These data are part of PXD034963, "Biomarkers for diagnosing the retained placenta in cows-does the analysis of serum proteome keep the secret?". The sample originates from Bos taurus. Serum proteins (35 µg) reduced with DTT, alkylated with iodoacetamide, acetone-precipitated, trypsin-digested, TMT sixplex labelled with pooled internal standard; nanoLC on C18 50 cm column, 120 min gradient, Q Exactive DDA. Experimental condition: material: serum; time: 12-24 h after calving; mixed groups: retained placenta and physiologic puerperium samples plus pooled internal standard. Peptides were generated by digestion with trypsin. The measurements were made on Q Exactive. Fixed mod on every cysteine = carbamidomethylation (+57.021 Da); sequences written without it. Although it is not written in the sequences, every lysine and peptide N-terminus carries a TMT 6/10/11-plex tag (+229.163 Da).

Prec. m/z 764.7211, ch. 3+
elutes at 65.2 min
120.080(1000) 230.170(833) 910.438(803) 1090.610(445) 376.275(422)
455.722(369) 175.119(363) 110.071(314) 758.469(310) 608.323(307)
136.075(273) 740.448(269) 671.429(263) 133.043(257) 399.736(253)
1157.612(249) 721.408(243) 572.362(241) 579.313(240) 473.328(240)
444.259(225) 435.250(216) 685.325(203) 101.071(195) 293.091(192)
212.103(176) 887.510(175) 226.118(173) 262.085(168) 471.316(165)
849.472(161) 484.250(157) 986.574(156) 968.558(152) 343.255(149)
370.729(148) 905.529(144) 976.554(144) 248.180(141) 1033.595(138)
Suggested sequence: IQTVSFAGGPM[Oxidation]PQNSPMER (confidence 0.60) / IQTVSFAGGPMPQNSPM[Oxidation]ER (confidence 0.30)
Observed mass: 2291.141 Da
Interpreted peaks for the first candidate:
Q immonium: 101.07
F immonium: 120.08
y1: 175.12
internal GGP: 212.10
cleaved tag: 230.17
b1: 343.26
b2: 471.32
b3: 572.36
b4: 671.43
b5-H2O: 740.45
b5: 758.47
b6-H2O: 887.51
b6: 905.53
b7: 976.55
b8: 1033.60
b9: 1090.61